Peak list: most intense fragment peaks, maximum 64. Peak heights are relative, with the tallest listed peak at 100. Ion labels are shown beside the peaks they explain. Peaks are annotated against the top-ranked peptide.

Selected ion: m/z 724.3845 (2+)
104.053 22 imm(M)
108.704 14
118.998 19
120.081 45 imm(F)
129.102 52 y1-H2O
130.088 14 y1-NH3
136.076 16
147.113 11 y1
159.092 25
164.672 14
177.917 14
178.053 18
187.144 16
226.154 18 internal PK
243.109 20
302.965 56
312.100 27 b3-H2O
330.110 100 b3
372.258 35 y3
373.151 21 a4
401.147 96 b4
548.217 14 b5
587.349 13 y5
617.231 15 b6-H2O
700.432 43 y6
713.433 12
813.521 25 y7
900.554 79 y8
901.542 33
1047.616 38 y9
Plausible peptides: {"(pyro)-QSMAFSILNTPKK": "confident"}
Mods: cyclisation to pyroglutamate on the N-terminus | Elemental formula: C65H106N16O19S | Calculated monoisotopic mass: 1446.7541 Da | Intensity explained: 72% | Backbone bonds with an ion: 8 of 12 | Taxon: Homo sapiens | Stretches of unproven order: Q1-M3, N9-T10, P11-K12

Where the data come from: Sampled organism(s): Homo sapiens. The digesting enzyme was trypsin. MS instrument: Q Exactive HF | fragmentation: HCD.